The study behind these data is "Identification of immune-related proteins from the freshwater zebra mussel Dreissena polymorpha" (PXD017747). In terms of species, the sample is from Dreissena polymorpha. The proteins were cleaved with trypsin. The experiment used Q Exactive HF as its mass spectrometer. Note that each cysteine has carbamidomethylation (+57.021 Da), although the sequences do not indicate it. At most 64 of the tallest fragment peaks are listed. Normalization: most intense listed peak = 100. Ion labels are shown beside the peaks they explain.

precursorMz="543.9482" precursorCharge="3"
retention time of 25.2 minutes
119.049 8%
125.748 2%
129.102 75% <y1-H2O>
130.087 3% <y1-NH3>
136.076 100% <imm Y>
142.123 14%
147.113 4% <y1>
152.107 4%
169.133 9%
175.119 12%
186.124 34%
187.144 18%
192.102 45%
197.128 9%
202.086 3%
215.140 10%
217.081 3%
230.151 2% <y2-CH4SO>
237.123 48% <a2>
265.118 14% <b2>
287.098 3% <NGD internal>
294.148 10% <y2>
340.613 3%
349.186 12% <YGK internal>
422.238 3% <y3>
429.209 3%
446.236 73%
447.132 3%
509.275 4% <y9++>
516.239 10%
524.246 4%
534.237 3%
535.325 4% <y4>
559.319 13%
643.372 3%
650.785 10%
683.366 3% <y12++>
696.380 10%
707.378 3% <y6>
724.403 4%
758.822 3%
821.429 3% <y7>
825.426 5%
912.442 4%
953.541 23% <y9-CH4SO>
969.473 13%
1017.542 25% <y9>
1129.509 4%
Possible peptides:
1. YTYGKPVNGDLKM[+15.9949]K, high
Modified residues: oxidation on M13 | Monoisotopic mass: 1628.8232 Da | Mass error: -0.3 ppm | Backbone bonds with an ion: 8 of 13 | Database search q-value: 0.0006 | Protein match: Alpha-2-macroglobulin (DPMN_107739, A0A9D4K7I7) | Species: Dreissena polymorpha | Neutral mass: 1628.823 Da | Order not shown by the fragments: Y1-T2, Y3-K5, P6-V7, G9-D10